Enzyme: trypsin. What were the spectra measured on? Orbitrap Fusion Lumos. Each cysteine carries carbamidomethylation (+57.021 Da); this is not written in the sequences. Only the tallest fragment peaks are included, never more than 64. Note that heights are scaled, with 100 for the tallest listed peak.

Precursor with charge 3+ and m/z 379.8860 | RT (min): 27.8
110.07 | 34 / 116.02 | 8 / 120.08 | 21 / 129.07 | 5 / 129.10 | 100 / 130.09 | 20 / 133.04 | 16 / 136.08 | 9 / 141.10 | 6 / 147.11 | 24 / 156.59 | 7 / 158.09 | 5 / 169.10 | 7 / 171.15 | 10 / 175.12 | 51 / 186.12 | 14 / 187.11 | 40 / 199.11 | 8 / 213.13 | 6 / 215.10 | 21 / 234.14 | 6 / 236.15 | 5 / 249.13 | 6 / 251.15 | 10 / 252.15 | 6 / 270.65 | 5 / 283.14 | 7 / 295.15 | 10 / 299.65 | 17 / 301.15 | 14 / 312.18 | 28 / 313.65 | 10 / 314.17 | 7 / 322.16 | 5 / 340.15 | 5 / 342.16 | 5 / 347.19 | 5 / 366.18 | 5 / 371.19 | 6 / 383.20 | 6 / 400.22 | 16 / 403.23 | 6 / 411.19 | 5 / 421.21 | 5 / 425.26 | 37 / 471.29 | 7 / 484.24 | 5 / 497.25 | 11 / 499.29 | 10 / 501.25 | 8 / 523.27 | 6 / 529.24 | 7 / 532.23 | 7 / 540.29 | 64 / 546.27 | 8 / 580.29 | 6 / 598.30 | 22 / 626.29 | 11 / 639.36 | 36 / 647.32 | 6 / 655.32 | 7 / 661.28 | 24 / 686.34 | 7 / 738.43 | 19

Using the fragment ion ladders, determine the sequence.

From precursor m/z 379.8860 and charge 3+, the neutral mass comes to 1136.636 Da.

y ladder, read from the C-terminal end, beginning with water plus a proton (19.018):
y1 175.12: +156.10 = R
y2 312.18: +137.06 = H
y3 425.26: +113.08 = L/I
y4 540.29: +115.03 = D
y5 639.36: +99.07 = V
y6 738.43: +99.07 = V
How far from the last y ion to MH+? 399.21 = a stretch of undetermined residues

Starting from a proton (1.007), the b series reads from the N-terminus:
b2 186.12: +185.11 = possibly G + K (order not shown)
b3 301.15: +115.03 = D
b4 400.22: +99.07 = V
b5 499.29: +99.07 = V

That gives {185.11}DVVVDLHR; these steps do not settle the rest. Each L may be isoleucine.

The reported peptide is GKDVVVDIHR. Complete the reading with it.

185.11: GK, 185.116 by calculation
The whole peptide comes to 1136.630 Da, against 1136.636 measured.

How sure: very strong, 99%
What each peak is:
110.07	immonium H
156.59	y2++
158.09	y1-NH3
169.10	b2-NH3
175.12	y1
186.12	b2
187.11	int DV-CO
213.13	y3++
215.10	int DV
251.15	int IH
270.65	y4++
283.14	b3-H2O
295.15	y2-NH3
301.15	b3
312.18	y2
314.17	int DVV
366.18	int DIH
400.22	b4
425.26	y3
471.29	a5
499.29	b5
523.27	y4-NH3
540.29	y4
639.36	y5
738.43	y6